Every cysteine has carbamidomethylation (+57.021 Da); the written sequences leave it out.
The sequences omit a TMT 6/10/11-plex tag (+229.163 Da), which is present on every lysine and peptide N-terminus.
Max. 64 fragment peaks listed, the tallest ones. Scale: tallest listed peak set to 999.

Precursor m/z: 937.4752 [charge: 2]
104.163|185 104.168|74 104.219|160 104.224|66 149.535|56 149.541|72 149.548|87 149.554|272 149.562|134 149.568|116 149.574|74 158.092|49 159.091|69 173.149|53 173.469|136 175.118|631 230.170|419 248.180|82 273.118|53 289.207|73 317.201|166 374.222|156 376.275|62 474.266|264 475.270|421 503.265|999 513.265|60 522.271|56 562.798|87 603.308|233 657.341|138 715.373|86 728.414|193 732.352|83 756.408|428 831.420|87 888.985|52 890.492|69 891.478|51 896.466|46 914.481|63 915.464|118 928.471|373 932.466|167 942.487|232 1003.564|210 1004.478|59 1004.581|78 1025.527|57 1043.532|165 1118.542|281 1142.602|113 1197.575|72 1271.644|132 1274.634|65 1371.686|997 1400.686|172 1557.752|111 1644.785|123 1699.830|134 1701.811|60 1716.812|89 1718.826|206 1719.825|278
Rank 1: SGEPGVWTVEELADR - 0.99
Modifications: only the fixed ones; Molecular formula: C79[13C]4H129N20[15N]O28; Monoisotopic mass: 1872.9420 Da; Error: -3.3 ppm; Explained intensity: 68%; Bond coverage: 12 of 14; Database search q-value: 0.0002
Peak labels: 158.092 [y1-17] | 159.091 [imm. W] | 175.118 [y1] | 230.170 [whole tag] | 273.118 [y2-17] | 289.207 [a1] | 317.201 [b1] | 374.222 [b2] | 474.266 [y4] | 475.270 [a3] | 503.265 [b3] | 603.308 [y5] | 657.341 [b5] | 728.414 [a6] | 732.352 [y6] | 756.408 [b6] | 831.420 [y7] | 928.471 [prec-18^2+] | 932.466 [y8] | 942.487 [b7] | 1025.527 [b8-18] | 1043.532 [b8] | 1118.542 [y9] | 1142.602 [b9] | 1271.644 [b10] | 1274.634 [y11] | 1371.686 [y12] | 1400.686 [b11] | 1557.752 [y14] | 1699.830 [b14]

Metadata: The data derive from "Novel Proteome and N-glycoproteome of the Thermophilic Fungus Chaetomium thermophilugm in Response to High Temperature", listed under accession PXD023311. The biological material was derived from Thermochaetoides thermophila. Conditions of this sample: strain: CGMCC 3.17990; material: mycelium; medium: CCM medium; time: 3 days growth; temperature: 30, 50 and 55 °C mixed in one TMT set; fraction: 3. Protein cleavage by trypsin. Fragment spectra were generated by HCD and measured on Q Exactive Plus.